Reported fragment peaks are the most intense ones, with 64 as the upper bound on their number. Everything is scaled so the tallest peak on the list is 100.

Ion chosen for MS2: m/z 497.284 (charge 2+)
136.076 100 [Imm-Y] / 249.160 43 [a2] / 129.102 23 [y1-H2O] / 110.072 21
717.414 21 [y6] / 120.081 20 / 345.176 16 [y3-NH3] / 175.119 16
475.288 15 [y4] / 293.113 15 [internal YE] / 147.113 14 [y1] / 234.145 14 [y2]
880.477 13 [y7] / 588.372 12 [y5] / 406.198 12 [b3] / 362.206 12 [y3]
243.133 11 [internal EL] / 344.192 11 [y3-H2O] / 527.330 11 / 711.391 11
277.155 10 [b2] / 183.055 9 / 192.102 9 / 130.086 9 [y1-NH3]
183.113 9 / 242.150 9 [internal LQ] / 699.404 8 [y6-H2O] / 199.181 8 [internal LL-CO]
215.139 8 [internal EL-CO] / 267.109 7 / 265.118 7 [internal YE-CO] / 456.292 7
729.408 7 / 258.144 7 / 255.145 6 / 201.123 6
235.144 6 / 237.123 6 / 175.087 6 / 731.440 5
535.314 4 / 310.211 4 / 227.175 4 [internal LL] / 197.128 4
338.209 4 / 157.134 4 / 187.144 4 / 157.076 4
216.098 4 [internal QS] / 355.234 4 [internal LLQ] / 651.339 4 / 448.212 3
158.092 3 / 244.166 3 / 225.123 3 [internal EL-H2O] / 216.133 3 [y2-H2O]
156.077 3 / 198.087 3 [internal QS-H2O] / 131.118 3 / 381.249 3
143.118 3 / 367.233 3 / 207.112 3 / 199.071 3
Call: IYELLQSK [almost certain]
Modifications: none | Formula: C46H76N10O14 | Backbone bonds with an ion: 7 of 7 | Residues the ladder does not order: none

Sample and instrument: Organisms in this study: Spodoptera frugiperda and Trichoplusia ni. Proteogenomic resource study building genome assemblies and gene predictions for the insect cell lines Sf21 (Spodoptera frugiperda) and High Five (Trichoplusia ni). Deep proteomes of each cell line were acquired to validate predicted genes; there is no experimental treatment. The sample: strain: Sf21; material: cells; extract: tryptic peptides, high pH reversed-phase prefractionated; method: MaxQuant Andromeda peak list, HCD FTMS. The digest was prepared with trypsin. Peaks come from MaxQuant's processed lists, in which most multiply charged fragments are given as 1+.